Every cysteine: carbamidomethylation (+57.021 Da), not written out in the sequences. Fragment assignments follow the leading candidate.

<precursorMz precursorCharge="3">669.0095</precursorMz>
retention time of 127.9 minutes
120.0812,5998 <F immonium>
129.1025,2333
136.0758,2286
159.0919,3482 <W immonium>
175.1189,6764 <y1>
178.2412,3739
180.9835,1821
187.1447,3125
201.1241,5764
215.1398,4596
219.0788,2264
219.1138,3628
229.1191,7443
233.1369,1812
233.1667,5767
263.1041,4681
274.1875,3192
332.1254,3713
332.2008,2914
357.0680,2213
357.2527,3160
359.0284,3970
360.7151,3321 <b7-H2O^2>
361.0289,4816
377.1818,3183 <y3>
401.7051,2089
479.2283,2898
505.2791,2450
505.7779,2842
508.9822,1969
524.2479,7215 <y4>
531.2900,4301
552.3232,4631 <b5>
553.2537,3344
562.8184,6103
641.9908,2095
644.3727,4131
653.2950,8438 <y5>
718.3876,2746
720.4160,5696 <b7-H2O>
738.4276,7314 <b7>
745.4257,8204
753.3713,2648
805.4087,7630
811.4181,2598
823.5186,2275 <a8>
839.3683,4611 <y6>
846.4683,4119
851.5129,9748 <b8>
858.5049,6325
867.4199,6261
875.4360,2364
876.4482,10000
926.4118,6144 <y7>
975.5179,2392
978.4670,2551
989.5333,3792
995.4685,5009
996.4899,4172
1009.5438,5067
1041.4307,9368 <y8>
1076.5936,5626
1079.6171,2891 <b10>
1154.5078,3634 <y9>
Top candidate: IRPNAVSLLDSWEFSDR
Confidence: near certain
Mods: none; Chemical formula: C89H137N25O28; Calculated monoisotopic mass: 2004.0065 Da; Precursor error: +0.1 ppm; Intensity explained: 34%; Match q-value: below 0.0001; Protein: Acyl-coenzyme A oxidase acox-1.1 (acox-1.1, O62140); Protein positions: 607-623; Measured neutral mass: 2004.007 Da

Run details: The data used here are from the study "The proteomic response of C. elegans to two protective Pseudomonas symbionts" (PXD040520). The analysed material came from Caenorhabditis elegans. Sample details: material: whole body; genotype: wild type; treatment: Escherichia coli OP50 (control); time: 12 h post L4 (young adult); medium: peptone-free medium plates. Enzyme used for proteolysis: trypsin. Note that the data were acquired on Orbitrap Fusion Lumos with HCD fragmentation.